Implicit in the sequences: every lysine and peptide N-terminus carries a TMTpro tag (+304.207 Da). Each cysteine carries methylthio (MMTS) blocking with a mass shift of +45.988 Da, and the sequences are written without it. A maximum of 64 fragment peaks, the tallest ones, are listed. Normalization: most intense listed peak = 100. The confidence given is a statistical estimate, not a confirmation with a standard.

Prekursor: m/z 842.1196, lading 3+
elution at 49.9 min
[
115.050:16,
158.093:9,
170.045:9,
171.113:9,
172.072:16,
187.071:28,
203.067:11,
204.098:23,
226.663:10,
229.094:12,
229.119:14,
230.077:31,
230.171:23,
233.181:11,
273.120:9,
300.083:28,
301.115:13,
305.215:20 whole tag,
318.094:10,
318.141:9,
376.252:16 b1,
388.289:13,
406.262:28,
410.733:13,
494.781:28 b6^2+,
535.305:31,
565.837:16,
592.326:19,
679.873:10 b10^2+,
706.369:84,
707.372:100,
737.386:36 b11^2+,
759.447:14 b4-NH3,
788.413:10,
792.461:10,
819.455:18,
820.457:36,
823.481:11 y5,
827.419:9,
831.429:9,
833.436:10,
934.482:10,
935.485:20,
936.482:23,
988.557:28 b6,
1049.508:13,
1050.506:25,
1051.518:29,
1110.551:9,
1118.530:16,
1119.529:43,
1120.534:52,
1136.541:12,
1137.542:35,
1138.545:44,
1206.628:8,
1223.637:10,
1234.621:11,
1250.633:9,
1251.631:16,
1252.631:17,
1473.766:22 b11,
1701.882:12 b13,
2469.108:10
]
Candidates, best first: {"ARPFPDGLAEDIDKGEVS": "70%", "something else": "30%"}
Neutral mass: 2523.337 Da

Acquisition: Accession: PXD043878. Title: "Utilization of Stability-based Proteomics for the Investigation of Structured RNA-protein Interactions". The sample was taken from Homo sapiens. Recorded for this sample: strain: LNCaP; material: nuclear lysate. Protease for the digest: trypsin. For these measurements the instrument was Orbitrap Exploris 480 and fragmentation was done by HCD.